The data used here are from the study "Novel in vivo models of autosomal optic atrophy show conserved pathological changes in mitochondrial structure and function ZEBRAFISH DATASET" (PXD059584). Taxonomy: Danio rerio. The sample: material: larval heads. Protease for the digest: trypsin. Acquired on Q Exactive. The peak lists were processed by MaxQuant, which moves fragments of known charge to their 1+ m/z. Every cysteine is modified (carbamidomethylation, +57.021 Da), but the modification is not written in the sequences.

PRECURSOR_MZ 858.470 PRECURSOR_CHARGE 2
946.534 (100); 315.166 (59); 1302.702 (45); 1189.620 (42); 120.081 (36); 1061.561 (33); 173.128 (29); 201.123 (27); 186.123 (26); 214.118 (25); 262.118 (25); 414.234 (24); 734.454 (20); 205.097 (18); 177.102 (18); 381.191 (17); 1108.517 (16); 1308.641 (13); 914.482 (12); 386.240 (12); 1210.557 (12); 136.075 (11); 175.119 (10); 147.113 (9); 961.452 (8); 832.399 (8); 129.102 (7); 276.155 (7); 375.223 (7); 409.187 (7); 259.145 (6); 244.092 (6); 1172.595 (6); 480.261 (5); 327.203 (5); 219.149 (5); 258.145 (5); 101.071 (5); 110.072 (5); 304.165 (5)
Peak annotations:
  101.071 imm(Q)
  136.075 imm(Y)
  173.128 a2
  175.119 y1
  186.123 internal VN-CO
  201.123 b2
  214.118 internal VN
  244.092 internal QD
  315.166 b3
  327.203 internal NVL
  386.240 a4
  414.234 b4
  734.454 y6
  946.534 y8
  1061.561 y9
  1172.595 y10-NH3
  1189.620 y10
  1302.702 y11
Assignment: TVNVLQDPDYALIVR (99%)
Modified residues: none; Share of listed intensity explained: 66%; Bond coverage: 8 of 14; Protein: Cadherin-17 precursor (cdh17, A0AB13A8W0); Species: Danio rerio; Measured neutral mass: 1714.925 Da